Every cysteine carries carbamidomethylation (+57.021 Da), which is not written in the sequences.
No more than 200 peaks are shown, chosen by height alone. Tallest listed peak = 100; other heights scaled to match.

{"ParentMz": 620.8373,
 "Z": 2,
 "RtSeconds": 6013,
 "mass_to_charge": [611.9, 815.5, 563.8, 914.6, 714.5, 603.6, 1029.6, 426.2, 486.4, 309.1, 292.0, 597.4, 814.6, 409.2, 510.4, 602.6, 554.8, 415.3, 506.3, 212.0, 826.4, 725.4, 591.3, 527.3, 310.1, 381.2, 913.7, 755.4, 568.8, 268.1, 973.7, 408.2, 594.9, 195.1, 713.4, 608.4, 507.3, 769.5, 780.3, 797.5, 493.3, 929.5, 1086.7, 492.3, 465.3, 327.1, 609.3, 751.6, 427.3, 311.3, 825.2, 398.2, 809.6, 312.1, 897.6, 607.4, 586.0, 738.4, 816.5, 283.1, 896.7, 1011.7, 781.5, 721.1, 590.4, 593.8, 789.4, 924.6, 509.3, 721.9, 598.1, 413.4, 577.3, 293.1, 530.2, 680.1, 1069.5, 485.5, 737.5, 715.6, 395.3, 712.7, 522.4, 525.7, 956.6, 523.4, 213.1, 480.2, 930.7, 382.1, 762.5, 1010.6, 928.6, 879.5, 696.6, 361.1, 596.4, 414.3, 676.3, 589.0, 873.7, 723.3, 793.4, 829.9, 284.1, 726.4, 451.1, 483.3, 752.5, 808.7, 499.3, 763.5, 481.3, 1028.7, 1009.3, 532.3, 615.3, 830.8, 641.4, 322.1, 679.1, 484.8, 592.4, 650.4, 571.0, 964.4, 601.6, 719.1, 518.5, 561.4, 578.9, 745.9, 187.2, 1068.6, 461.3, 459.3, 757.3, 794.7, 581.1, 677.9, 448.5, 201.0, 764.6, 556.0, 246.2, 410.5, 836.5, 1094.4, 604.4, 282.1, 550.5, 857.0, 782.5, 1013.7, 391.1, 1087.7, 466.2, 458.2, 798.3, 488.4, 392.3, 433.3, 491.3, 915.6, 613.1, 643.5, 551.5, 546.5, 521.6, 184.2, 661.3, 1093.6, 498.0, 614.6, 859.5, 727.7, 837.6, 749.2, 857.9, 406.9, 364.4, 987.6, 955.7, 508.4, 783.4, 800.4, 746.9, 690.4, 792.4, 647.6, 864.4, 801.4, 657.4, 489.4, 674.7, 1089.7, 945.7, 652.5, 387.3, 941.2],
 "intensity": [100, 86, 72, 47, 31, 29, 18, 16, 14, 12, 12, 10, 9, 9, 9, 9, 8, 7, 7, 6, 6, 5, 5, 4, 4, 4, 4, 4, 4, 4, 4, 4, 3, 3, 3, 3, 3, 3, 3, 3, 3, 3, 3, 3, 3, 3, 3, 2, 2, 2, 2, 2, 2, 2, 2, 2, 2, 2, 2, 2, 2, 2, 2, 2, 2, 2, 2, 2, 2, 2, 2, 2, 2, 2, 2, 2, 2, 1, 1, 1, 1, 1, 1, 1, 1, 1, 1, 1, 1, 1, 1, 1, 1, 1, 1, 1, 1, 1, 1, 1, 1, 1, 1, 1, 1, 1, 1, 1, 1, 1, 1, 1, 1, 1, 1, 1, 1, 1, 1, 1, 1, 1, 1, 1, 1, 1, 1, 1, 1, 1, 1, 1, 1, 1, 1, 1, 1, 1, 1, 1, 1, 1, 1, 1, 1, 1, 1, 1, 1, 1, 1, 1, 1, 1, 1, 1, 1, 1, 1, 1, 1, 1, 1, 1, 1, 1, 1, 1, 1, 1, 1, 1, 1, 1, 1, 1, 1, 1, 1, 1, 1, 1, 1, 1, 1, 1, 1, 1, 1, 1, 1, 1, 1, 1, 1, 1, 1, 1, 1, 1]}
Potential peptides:
#1 NPDVTVEAFLK[+8.0142]: 99%
Modifications: a heavy SILAC label on K11; Mass error: +0.8 ppm; Cleavages seen: 8 of 10; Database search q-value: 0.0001; Protein: Elongation factor Ts (tsf, A6QGF7)
Fragment ions:
b2-NH3 195.1
b2 212.0
y2 268.1
b3-H2O 309.1
b3 327.1
b4-H2O 408.2
b4-NH3 409.2
y3 415.3
b4 426.2
b4 isotope 427.3
y4 486.4
b5-NH3 510.4
b5 527.3
y10++ 563.8
y5-H2O 597.4
b6-H2O 608.4
precursor-H2O++ 611.9
y6 714.5
y6 isotope 715.6
b7 755.4
y7-H2O 797.5
y7 815.5
y7 isotope 816.5
b8 826.4
y8-NH3 897.6
y8 914.6
y8 isotope 915.6
y9 1029.6

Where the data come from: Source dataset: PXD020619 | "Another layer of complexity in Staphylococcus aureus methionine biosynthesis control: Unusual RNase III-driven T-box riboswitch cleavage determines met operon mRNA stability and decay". The sample originates from Staphylococcus aureus subsp. aureus str. Newman. The protein sample was treated with trypsin for digestion. Fragmentation type: CID. Fragment masses are of low resolution, good to about 0.5 m/z.